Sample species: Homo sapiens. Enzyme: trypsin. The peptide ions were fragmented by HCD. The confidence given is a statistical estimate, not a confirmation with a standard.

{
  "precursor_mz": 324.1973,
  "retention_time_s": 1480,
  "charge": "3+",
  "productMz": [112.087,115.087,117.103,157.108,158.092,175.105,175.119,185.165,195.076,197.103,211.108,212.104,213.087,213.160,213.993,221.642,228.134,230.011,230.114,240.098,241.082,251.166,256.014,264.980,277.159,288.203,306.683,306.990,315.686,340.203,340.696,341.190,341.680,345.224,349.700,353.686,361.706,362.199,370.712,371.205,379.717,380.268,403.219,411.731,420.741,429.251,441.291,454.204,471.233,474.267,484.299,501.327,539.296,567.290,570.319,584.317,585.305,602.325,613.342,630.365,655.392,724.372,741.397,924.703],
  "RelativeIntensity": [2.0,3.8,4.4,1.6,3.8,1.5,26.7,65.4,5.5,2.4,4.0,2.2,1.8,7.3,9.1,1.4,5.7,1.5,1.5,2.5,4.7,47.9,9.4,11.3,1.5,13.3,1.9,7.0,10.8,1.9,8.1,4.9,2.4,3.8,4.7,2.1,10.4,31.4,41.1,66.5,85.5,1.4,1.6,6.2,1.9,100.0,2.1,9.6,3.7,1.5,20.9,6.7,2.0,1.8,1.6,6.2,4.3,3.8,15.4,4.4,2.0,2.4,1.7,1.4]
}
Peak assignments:
112.087	immonium R-NH3
157.108	y1-H2O
158.092	y1-NH3
175.119	y1
185.165	a2
213.160	b2
228.134	internal VQ
251.166	y4 2+
288.203	y2
306.683	y5-H2O 2+
315.686	y5 2+
370.712	y6-H2O 2+
371.205	y6-NH3 2+
379.717	y6 2+
420.741	y7-NH3 2+
429.251	y7 2+
471.233	internal QEGR
484.299	y4-NH3
501.327	y4
613.342	y5-NH3
630.365	y5
741.397	y6-NH3
Suggested sequence: LVQEGRLR
Estimated probability: 0.99
Modified residues: none
Elemental formula: C41H75N15O12
Theoretical neutral mass: 969.5720 Da
Precursor error: -1.9 ppm
Bonds covered: 6 of 7
Order not fixed by the main ion series: G5-R6